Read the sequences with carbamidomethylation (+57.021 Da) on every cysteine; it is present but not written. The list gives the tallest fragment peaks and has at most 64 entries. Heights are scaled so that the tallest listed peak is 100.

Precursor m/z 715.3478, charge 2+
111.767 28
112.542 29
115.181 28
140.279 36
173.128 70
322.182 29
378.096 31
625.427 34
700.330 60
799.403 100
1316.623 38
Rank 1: ISDSDIVDYM(+15.99)KK
Confidence: probable
Mass error: +0.3 ppm; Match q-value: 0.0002; Observed mass: 1428.681 Da; Order taken from the database: S2-I6, D8-K12
Fragment assignments:
111.767 28 none
112.542 29 none
115.181 28 none
140.279 36 none
173.128 70 a(2)
322.182 29 none
378.096 31 none
625.427 34 none
700.330 60 y(5)
799.403 100 y(6)
1316.623 38 y(11)

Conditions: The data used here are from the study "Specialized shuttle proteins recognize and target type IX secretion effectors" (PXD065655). Organism: Flavobacterium johnsoniae. Experimental condition: strain: CJ1827 (streptomycin-resistant derivative of ATCC 17061); material: cell lysate; medium: Casitone Yeast Extract (CYE); extract: anti-GFP co-immunoprecipitation after DSSO cross-linking. The enzyme used for digestion was trypsin. Mass spectrometer used: Q Exactive Plus. Where isotope peaks gave a fragment's charge, it was converted to its singly charged m/z.